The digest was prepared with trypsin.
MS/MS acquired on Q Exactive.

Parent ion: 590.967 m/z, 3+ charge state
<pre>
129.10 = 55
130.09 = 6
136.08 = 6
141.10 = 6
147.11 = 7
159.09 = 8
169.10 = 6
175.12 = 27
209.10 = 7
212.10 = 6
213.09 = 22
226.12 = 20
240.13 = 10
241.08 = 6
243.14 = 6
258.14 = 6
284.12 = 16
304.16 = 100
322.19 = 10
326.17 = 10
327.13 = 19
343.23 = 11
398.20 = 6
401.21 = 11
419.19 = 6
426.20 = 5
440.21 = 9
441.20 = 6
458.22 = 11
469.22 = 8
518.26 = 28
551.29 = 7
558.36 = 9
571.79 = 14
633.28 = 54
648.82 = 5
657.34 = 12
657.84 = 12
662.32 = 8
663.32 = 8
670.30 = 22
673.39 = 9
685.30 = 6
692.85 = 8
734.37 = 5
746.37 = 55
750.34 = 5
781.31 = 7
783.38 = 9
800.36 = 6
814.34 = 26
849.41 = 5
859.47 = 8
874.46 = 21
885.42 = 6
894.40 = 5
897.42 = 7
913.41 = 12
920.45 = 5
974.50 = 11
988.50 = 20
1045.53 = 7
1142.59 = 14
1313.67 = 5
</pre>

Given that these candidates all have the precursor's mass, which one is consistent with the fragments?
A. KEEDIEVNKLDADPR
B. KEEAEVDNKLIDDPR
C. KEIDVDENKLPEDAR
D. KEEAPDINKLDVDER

Answer: D, KEEAPDINKLDVDER.

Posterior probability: 99%
Marked peaks:
141.10	AP-CO internal
169.10	AP internal
175.12	y1
213.09	PD internal
240.13	b2-H2O
243.14	NK internal
258.14	b2
284.12	APD internal
304.16	y2
326.17	PDI internal
419.19	y3
440.21	b4-H2O
458.22	b4
518.26	y4
633.28	y5
648.82	y11-NH3++
657.34	y11++
657.84	y11++ iso1
670.30	b6
692.85	y12++
734.37	b13++
746.37	y6
783.38	b7
874.46	y7
897.42	b8
988.50	y8
1313.67	y11